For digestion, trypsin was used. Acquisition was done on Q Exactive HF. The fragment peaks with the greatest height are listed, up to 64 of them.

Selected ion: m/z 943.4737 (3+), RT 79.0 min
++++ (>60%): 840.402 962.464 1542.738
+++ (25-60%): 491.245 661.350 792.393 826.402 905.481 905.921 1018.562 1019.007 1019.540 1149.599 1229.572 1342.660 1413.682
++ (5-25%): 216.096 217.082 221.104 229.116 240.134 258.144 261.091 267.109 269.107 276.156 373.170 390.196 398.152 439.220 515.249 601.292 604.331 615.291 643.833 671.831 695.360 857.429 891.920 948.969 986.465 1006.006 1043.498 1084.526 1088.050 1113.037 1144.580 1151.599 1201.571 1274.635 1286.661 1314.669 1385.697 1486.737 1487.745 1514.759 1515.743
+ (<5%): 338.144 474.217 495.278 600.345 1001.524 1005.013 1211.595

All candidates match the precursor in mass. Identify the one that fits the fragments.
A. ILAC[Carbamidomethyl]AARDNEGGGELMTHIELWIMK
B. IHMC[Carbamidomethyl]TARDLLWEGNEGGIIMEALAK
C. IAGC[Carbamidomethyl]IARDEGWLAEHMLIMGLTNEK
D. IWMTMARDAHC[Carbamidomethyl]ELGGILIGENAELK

C
The counts of b and y ions that match are 0 for A, 1 for B, 27 for C and 0 for D.

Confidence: 90%
Matched peaks: 1542.738 = b14 | 840.402 = b15²⁺ | 962.464 = b17²⁺ | 792.393 = y7 | 905.921 = b16²⁺ | 1018.562 = y9 | 1149.599 = y10 | 905.481 = y8 | 1229.572 = b11 | 661.350 = y6 | 491.245 = y4 | 1019.007 = b18²⁺ | 1413.682 = b13 | 1342.660 = b12 | 258.144 = y2-H2O | 390.196 = y3 | 1286.661 = y11 | 1043.498 = b10 | 1113.037 = b20²⁺ | 615.291 = b11²⁺ | 1201.571 = a11 | 373.170 = y3-NH3 | 643.833 = y11²⁺ | 1314.669 = a12 | 986.465 = b9 | 267.109 = int. EH | 269.107 = int. HM | 857.429 = b8 | 276.156 = y2 | 1084.526 = b19²⁺ | 671.831 = b12²⁺ | 1385.697 = a13 | 398.152 = int. EHM | 1487.745 = y13 M+1 | 1486.737 = y13 | 604.331 = y5 | 216.096 = int. TN | 1211.595 = b22-NH3²⁺ | 338.144 = int. AEH | 495.278 = int. HMLI | 474.217 = y4-NH3